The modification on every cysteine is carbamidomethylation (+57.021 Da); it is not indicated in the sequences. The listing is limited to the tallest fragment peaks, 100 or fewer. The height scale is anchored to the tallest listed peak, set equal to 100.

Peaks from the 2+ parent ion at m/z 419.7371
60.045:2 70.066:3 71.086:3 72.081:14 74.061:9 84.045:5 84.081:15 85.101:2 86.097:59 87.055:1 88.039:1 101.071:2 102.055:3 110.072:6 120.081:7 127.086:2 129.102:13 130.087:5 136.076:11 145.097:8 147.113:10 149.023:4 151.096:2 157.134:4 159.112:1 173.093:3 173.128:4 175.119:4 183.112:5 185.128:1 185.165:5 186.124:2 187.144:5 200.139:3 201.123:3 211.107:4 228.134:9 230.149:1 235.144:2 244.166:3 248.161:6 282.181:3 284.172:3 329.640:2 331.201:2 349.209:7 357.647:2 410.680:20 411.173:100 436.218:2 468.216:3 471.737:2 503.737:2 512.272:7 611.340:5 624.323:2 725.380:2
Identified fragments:
147.113  y1 +K
248.161  y2 +T
349.209  y3 +T
512.272  y4 +Y
611.340  y5 +V
725.380  y6 +N
228.134  b2 +LN
129.102  y1-H2O
130.087  y1-NH3
230.149  y2-H2O
331.201  y3-H2O
211.107  b2-NH3
200.139  a2
72.081  immonium V
74.061  immonium T
84.081  immonium K-NH3
86.097  immonium L/I
87.055  immonium N
136.076  immonium Y
Likeliest peptide: LNVYTTK
How sure: 0.99
PTMs: none
Elemental formula: C38H63N9O12
Theoretical neutral mass: 837.4596 Da
Mass error: +0.0 ppm
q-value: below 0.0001
Observed mass: 837.460 Da
Order taken from the database: none

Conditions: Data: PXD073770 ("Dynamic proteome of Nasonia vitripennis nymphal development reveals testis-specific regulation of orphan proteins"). The material is from Nasonia vitripennis. Proteomic profiling of heads, legs and testes of Nasonia vitripennis males across four successive pupal stages (white, red-eyed white, bicolor, black nymph), with a focus on testis differentiation. Each tissue and stage was sampled as three independent pools of 64 wasps. Cleaved with trypsin. Data were collected on Q Exactive HF.